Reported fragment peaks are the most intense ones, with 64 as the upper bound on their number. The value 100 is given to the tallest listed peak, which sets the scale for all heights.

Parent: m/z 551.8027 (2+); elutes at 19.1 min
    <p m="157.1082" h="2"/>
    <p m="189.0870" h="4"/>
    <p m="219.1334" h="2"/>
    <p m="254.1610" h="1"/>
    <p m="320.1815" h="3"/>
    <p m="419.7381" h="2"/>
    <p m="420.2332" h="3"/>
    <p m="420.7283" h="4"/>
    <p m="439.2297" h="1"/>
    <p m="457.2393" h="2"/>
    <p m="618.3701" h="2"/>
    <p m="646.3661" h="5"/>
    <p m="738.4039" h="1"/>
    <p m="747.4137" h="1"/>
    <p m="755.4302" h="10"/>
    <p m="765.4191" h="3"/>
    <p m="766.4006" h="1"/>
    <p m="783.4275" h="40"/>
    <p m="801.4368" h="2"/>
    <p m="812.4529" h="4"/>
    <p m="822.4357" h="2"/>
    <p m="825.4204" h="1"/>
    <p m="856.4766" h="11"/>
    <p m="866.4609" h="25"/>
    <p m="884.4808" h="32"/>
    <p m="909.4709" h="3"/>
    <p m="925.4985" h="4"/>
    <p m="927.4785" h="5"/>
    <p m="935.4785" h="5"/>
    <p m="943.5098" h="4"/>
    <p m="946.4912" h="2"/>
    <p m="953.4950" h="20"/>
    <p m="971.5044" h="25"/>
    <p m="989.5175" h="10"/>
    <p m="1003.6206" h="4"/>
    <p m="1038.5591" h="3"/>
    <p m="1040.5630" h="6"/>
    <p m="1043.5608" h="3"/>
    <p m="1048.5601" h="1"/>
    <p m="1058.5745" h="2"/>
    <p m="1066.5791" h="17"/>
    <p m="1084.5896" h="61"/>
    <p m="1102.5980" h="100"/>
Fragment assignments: y2 219.1334, y3 320.1815, y4 457.2393, y8 946.4912, b2 254.1610, b5 646.3661, b6 783.4275, b7 884.4808, b8 971.5044, y4-H2O 439.2297, b6-H2O 765.4191, b6-NH3 766.4006, b7-H2O 866.4609, b8-H2O 953.4950, a5 618.3701, a6 755.4302, a7 856.4766, a8 943.5098, prec 1102.5980
Peptide: RPKTYHTSL (confidence 0.99)
Modifications: none
Chemical formula: C49H79N15O14
Calculated monoisotopic mass: 1101.5931 Da
Share of listed intensity explained: 66%
Bond coverage: 6 of 8
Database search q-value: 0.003
From protein: DDB1- and CUL4-associated factor 15 (DCAF15, Q66K64)
Residues: 509-517
Taxon: Homo sapiens
Order not shown by the fragments: K3-Y5

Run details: The sample was prepared from Homo sapiens. Sample conditions: strain: C1R.B*07:02; material: B-lymphoblastoid cells; genotype: transfected with HLA-B*07:02; treatment: uninfected; extract: HLA class I peptides immunopurified with W6/32 antibody; fraction: pool 9. The experiment did not involve protease digestion of the sample. Spectra were acquired on Q Exactive.